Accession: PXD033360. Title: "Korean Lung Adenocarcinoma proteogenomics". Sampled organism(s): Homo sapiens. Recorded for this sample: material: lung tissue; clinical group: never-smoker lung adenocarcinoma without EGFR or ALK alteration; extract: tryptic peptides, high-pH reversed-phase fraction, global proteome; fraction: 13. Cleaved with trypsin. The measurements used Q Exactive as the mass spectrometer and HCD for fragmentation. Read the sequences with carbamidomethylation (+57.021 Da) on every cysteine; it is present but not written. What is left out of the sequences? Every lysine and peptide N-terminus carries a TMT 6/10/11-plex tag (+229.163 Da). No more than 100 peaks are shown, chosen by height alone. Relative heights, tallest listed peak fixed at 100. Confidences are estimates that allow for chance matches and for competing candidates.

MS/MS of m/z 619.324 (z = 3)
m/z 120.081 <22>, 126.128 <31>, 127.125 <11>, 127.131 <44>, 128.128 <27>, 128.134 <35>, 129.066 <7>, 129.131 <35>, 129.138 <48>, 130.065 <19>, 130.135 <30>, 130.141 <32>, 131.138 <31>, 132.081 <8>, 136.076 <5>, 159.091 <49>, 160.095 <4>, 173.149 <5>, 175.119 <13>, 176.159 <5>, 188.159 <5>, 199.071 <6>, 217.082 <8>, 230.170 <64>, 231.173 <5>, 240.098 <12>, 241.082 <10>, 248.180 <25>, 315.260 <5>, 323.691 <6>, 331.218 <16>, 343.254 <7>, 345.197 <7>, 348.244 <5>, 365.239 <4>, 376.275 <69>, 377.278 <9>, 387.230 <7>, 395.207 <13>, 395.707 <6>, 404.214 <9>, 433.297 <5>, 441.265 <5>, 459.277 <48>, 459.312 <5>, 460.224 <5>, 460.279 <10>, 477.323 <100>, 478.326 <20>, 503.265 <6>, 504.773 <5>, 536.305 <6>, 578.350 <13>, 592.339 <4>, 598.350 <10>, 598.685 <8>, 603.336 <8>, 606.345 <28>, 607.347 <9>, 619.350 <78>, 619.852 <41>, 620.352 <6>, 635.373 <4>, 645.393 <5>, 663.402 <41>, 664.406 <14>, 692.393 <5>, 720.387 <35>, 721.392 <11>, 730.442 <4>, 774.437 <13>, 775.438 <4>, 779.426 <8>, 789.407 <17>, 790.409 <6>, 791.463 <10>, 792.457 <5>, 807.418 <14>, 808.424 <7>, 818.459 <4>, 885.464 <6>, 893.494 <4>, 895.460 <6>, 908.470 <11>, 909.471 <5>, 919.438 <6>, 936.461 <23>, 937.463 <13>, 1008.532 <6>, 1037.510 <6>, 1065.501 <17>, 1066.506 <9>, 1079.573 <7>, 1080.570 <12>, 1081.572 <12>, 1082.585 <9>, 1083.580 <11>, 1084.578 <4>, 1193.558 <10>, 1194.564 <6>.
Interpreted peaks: 120.081 is imm F, 126.128 is reporter, 127.125 is reporter, 127.131 is reporter, 128.128 is reporter, 128.134 is reporter, 129.131 is reporter, 129.138 is reporter, 130.135 is reporter, 130.141 is reporter, 131.138 is reporter, 159.091 is imm W, 160.095 is imm W 13C, 199.071 is internal SE-H2O, 217.082 is internal SE, 230.170 is whole tag, 231.173 is whole tag 13C, 323.691 is y3-NH3++, 331.218 is b1+, 376.275 is y1+, 377.278 is y1+ 13C, 387.230 is y4-H2O++, 441.265 is b2-H2O+, 459.277 is b2+, 459.312 is y2-H2O+, 460.279 is b2+ 13C, 477.323 is y2+, 478.326 is y2+ 13C, 578.350 is a3+, 606.345 is b3+, 607.347 is b3+ 13C, 645.393 is y3-H2O+, 663.402 is y3+, 664.406 is y3+ 13C, 692.393 is a4+, 720.387 is b4+, 721.392 is b4+ 13C, 774.437 is y4-NH3+, 775.438 is y4-NH3+ 13C, 779.426 is a5+, 789.407 is b5-H2O+, 790.409 is b5-H2O+ 13C, 791.463 is y4+, 807.418 is b5+, 808.424 is b5+ 13C, 908.470 is a6+, 909.471 is a6+ 13C, 919.438 is b6-NH3+, 936.461 is b6+, 937.463 is b6+ 13C, 1037.510 is a7+, 1065.501 is b7+, 1066.506 is b7+ 13C, 1193.558 is b8+, 1194.564 is b8+ 13C
Best hit: TQFNSEEQWTK (0.99)
PTMs: only the fixed ones; Monoisotopic mass: 1854.9518 Da; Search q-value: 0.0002; Protein: Beclin-1 (BECN1, Q14457); Observed mass: 1854.950 Da